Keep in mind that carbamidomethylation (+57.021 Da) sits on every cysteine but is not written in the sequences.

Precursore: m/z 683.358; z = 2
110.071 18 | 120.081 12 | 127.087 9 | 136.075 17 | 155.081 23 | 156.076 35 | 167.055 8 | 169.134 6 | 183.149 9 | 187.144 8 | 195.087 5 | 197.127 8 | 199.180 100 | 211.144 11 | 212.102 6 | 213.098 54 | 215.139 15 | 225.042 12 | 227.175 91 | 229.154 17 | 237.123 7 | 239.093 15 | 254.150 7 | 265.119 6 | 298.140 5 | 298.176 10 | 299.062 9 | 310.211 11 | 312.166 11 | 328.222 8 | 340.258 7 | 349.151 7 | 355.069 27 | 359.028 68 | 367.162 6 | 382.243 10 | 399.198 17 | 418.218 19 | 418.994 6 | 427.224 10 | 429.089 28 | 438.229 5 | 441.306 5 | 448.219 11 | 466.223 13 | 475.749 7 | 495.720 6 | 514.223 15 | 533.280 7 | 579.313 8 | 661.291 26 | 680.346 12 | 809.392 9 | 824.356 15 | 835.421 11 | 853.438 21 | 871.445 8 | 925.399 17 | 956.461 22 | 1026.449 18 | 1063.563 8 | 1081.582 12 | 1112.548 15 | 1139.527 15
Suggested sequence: LLLTTYFDSVGH
Est. probability: 99%
Modifications: none; Bonds covered: 10 of 11; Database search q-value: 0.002; Cleavage: one end was not made by the enzyme
Ions assigned:
156.076	y1
213.098	y2
312.166	y3
399.198	y4
514.223	y5
661.291	y6
824.356	y7
925.399	y8
1026.449	y9
1139.527	y10
227.175	b2
340.258	b3
441.306	b4
195.087	y2-H2O
199.180	a2
187.144	int(LT-CO)
197.127	int(LT-H2O)
215.139	int(LT)
237.123	int(TY-CO)
265.119	int(TY)
310.211	int(LLT-H2O)
328.222	int(LLT)
110.071	immonium H
120.081	immonium F
136.075	immonium Y

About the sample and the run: Digestion was done with trypsin. Acquired on Q Exactive with HCD.